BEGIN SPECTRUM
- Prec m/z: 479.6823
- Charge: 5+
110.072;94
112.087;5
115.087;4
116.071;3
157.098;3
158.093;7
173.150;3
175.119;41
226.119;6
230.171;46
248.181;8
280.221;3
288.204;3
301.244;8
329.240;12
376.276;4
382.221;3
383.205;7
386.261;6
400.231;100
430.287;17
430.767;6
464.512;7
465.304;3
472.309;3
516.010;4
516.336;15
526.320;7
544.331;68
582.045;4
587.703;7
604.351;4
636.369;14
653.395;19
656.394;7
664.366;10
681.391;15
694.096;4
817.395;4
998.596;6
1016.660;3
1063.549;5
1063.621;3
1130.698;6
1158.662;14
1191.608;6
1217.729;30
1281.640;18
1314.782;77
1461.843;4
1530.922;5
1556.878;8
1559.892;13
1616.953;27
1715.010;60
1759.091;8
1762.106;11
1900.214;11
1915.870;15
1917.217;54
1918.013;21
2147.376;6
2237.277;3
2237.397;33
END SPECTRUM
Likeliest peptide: (tmt)-VTNHPSNK(tmt)VK(tmt)SDPQR
Posterior probability: 0.99
Calculated mass: 2393.3748 Da | Error: +0.1 ppm | Bond coverage: 7 of 14 | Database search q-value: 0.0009 | From protein: Methyl-CpG-binding domain protein 2 (MBD2, Q9UBB5) | Observed mass: 2393.375 Da
Peak annotations: 110.07 [immonium H]; 112.09 [immonium R-NH3]; 158.09 [y1-NH3]; 175.12 [y1]; 226.12 [int. PQ]; 230.17 [cleaved tag]; 301.24 [a1]; 329.24 [b1]; 382.22 [y3-H2O]; 383.21 [y3-NH3]; 400.23 [y3]; 430.29 [b2]; 472.31 [int. NK(tmt)]; 516.34 [a3]; 526.32 [b3-H2O]; 544.33 [b3]; 653.40 [a4]; 656.39 [int. PSNK(tmt)]; 664.37 [b4-NH3]; 681.39 [b4]; 1616.95 [y10]

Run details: The material is from Homo sapiens. Sample conditions: strain: iPSC line with NKX2-1 GFP and SFTPC tdTomato reporters; material: iPSC-derived alveolar epithelial type 2 cells; genotype: doxycycline-inducible KRAS G12D in AAVS1; extract: whole proteome; tmt mix: doxycycline vs vehicle. The digest was prepared with trypsin. MS instrument: Q Exactive HF-X. Multiply charged fragments may be listed at their singly charged m/z, since the data were charge-deconvoluted.